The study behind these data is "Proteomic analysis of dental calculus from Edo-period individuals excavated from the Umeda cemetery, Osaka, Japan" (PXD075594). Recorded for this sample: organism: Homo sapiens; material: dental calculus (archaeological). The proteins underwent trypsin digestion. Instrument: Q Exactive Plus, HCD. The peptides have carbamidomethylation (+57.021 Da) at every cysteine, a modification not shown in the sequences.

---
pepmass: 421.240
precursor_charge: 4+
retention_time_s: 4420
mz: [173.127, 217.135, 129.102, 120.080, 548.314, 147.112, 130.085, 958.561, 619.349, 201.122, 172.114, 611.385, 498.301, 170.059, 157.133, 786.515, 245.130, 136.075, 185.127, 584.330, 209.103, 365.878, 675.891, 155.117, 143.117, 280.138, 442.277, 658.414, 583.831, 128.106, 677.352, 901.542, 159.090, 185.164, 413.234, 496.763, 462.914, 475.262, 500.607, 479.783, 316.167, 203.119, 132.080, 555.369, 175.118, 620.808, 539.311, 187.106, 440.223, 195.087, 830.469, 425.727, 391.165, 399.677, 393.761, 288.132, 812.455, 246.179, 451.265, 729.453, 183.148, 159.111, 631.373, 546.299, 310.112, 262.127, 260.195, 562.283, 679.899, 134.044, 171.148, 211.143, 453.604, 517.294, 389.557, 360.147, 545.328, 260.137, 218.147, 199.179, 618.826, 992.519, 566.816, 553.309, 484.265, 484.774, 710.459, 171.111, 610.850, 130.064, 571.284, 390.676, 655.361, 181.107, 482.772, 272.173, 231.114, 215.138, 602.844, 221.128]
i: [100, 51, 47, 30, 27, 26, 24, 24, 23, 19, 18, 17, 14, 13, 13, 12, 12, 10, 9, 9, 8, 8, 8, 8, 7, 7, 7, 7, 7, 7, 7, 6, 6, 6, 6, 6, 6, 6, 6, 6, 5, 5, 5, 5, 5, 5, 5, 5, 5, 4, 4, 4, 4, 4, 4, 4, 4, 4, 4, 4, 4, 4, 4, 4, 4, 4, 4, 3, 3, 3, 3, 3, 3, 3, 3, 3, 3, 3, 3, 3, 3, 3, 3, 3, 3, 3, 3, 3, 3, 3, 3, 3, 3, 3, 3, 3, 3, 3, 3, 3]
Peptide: TVMIAAHGN(deam)SLRAIVK, probability 0.99
Modified residues: deamidation on N9 | Matched intensity: 45% | Neutral mass: 1680.931 Da | Order taken from the database: T1-V2, S10-I14
Annotated peaks:
y(1)-H2O	129.102
y(1)-NH3	130.085
y(1)	147.112
a(2)	173.127
b(2)	201.122
y(2)	246.179
internal-AAH	280.138
internal-HGN(deam)	310.112
internal-MIA	316.167
y(10)+++	365.878
y(11)+++	389.557
y(7)++	393.761
y(12)+++	413.234
y(9)++	479.783
y(10)-H2O++	539.311
y(10)++	548.314
y(11)++	583.831
y(11)++ 13C	584.330
y(12)++	619.349
y(13)++	675.891
y(7)	786.515
y(8)	901.542
y(9)	958.561